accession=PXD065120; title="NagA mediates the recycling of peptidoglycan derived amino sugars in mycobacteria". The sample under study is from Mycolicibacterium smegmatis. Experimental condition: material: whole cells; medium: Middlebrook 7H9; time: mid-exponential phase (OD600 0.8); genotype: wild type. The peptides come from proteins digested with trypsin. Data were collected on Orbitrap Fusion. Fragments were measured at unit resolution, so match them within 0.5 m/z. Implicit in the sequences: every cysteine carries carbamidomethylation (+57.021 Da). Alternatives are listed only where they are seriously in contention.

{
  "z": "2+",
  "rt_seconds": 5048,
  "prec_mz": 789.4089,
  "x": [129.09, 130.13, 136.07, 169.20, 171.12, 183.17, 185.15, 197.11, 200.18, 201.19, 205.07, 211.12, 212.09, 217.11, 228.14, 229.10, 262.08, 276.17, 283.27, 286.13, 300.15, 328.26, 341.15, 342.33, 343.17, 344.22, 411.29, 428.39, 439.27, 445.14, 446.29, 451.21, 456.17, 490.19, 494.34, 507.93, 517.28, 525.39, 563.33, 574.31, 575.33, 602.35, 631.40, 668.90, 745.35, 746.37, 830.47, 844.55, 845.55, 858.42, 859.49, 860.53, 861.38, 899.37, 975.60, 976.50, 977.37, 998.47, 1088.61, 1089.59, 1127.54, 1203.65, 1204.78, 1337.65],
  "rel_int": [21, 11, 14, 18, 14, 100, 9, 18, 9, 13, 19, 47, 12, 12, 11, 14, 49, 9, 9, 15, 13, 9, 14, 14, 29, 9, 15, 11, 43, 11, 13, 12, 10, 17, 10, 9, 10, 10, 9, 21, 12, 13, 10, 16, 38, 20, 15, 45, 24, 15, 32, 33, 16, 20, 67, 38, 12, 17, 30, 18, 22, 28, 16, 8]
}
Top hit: FGGLDIMVNNAGITR
Est. probability: 99%
Chemical formula: C68H112N20O21S | Error: +0.1 ppm | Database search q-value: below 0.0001 | Neutral mass: 1576.803 Da
Annotated peaks: [(205.07, "b2"), (262.08, "b3"), (276.17, "y2"), (446.29, "y4"), (490.19, "b5"), (517.28, "y5"), (602.35, "y11 2+"), (631.40, "y6"), (745.35, "y7"), (746.37, "y7 M+1"), (844.55, "y8"), (845.55, "y8 M+1"), (975.60, "y9"), (976.50, "y9 M+1"), (1088.61, "y10"), (1089.59, "y10 M+1"), (1203.65, "y11"), (1204.78, "y11 M+1")]